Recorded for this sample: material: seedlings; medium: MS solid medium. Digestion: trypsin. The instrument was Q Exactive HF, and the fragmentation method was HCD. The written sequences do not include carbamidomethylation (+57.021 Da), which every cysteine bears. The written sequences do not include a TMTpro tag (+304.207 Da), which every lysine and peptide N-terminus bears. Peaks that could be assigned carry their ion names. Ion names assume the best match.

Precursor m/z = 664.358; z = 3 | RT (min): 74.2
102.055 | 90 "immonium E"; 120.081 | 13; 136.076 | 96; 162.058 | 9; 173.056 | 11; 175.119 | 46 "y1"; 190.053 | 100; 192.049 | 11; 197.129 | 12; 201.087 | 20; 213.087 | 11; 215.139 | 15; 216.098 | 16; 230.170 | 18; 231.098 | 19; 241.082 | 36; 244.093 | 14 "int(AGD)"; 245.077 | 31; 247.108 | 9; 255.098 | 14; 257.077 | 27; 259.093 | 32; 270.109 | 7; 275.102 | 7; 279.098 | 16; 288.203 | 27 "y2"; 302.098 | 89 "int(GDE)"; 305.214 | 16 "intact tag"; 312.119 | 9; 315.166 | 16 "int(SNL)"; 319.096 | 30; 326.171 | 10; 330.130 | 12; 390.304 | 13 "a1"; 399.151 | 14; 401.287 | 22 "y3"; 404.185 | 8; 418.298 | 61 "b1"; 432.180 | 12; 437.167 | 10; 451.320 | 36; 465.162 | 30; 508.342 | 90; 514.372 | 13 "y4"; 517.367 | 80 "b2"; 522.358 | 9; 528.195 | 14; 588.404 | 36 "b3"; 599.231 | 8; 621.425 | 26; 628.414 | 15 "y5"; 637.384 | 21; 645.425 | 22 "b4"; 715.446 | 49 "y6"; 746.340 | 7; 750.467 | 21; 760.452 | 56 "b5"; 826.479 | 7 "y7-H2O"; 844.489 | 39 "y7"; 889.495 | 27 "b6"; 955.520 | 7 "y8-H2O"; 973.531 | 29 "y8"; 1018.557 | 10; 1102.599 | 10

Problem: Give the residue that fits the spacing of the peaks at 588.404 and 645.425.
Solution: The separation is 57.021, consistent with glycine (G) at residue mass 57.021.

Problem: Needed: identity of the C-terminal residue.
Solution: R (arginine).

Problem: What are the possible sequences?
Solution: LVAGDEEEESNLLLR
Confidence in the match: confident
Runners-up: none in contention

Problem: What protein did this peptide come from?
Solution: Non-lysosomal glucosylceramidase (C24_LOCUS17486, A0A5S9XRL0), residues 870 to 884; number of other genes with the same peptide: 5.